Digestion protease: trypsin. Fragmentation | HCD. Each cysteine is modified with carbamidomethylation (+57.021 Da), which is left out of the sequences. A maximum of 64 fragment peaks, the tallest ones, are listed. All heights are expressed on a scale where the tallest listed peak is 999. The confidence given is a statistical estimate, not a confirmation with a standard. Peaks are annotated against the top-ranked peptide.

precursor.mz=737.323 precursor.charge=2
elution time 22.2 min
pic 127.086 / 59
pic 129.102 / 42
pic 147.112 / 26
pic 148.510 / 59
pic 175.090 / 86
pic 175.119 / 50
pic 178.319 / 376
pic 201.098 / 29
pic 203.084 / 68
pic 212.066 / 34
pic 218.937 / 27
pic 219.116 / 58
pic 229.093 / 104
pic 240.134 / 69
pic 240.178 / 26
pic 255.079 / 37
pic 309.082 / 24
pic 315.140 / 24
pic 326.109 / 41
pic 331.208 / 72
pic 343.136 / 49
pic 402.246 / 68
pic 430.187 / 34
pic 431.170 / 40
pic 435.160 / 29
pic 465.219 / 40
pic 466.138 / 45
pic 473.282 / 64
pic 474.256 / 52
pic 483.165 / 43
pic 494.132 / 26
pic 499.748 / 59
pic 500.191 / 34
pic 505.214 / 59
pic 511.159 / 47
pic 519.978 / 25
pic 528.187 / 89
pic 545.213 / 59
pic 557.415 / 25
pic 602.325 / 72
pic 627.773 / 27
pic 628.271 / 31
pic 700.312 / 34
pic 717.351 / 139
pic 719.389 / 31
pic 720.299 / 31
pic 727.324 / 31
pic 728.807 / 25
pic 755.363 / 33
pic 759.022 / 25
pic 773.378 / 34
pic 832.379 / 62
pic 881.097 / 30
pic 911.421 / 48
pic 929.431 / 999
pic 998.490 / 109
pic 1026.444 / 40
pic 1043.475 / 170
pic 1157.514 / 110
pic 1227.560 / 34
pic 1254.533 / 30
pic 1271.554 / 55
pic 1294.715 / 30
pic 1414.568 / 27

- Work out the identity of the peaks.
  y9: 929.431
y10: 1043.475
y7: 717.351
y11: 1157.514
int NN: 229.093
b5-17: 528.187
a2: 175.090
y3: 331.208
y6: 602.325
y4: 402.246
b2: 203.084
y5: 473.282
y8: 832.379
b5: 545.213
y12: 1271.554
y1: 175.119
int NNN: 343.136
y9-18: 911.421
y9(2+): 465.219
b4: 431.170
y10-17: 1026.444
y12-17(2+)+i: 628.271
y12-17: 1254.533
int NN-28: 201.098
y12-17(2+): 627.773
p-17(2+): 728.807

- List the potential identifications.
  {"AMNNNPDDEAAGVR": "99%"}